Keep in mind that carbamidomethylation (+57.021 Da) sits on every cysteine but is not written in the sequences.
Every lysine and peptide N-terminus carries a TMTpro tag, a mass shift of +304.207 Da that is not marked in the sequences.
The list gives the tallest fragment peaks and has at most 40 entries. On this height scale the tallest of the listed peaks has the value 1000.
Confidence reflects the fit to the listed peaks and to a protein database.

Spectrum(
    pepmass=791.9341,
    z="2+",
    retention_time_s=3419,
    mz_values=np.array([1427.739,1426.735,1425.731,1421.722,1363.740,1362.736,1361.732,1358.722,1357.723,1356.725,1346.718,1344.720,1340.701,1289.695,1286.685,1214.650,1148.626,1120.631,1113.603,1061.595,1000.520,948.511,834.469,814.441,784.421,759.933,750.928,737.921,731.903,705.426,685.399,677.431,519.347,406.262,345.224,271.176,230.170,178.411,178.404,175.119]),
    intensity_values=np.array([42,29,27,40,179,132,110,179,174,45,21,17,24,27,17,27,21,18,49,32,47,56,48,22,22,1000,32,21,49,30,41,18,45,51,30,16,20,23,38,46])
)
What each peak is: 175.119 (y1) | 271.176 (y2-17) | 406.262 (b1) | 519.347 (b2) | 677.431 (a3) | 685.399 (y6-64) | 705.426 (b3) | 759.933 (precursor-64^2) | 814.441 (y7-64) | 834.469 (b4) | 948.511 (b5) | 1000.520 (y8-64) | 1061.595 (b6) | 1113.603 (y9-64) | 1120.631 (a7) | 1148.626 (b7)
Possible identities:
1. TLWENLSM(+15.99)IR [0.90]
PTMs: oxidation on M8; Mass error: +1.7 ppm; Protein match: DNA-binding protein SATB1 (SATB1, Q01826); Protein positions: 544-553; Species: Homo sapiens; Measured neutral mass: 1581.854 Da; Order not shown by the fragments: M8-I9

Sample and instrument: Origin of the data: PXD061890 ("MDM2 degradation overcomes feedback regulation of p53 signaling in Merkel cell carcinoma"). Derived from Homo sapiens. Proteins were proteolysed with trypsin. Setup: Orbitrap Fusion Lumos, HCD.